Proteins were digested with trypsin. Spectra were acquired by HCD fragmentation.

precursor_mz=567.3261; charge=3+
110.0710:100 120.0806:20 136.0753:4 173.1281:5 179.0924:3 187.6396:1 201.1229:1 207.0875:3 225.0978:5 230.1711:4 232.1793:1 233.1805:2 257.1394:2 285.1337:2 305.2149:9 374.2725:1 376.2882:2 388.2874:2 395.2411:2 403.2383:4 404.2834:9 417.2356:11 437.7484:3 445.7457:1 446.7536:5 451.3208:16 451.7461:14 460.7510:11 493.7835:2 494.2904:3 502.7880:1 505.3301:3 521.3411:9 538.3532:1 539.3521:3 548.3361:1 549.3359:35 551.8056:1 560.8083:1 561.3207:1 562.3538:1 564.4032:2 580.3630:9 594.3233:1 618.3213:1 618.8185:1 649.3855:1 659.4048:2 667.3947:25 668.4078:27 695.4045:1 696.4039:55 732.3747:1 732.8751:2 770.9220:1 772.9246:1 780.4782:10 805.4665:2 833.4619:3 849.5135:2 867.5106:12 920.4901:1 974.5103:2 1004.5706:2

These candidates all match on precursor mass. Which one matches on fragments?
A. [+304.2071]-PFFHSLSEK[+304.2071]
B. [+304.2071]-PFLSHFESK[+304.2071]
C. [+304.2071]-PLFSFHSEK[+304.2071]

Choose A, [+304.2071]-PFFHSLSEK[+304.2071]. b and y ions matched: 14 for A, 4 for B and 4 for C.

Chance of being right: 0.99
Fragment matches: y1 (451.3208), y2 (580.3630), y3 (667.3947), y4 (780.4782), y5 (867.5106), y6 (1004.5706), y6++ (502.7880), b2 (549.3359), b3 (696.4039), b4 (833.4619), b4++ (417.2356), b5 (920.4901), b5++ (460.7510), b7++ (560.8083), y2-H2O (562.3538), y3-H2O (649.3855), y6-H2O++ (493.7835), b5-H2O++ (451.7461), b7-H2O++ (551.8056), a1 (374.2725), a2 (521.3411), a3 (668.4078), a4 (805.4665), precursor-H2O+++ (561.3207), int. SL-CO (173.1281), int. SL (201.1229), int. HS-H2O (207.0875), int. HS (225.0978), int. FH-CO (257.1394), int. FH (285.1337), immonium H (110.0710), immonium F (120.0806), tag ion (305.2149)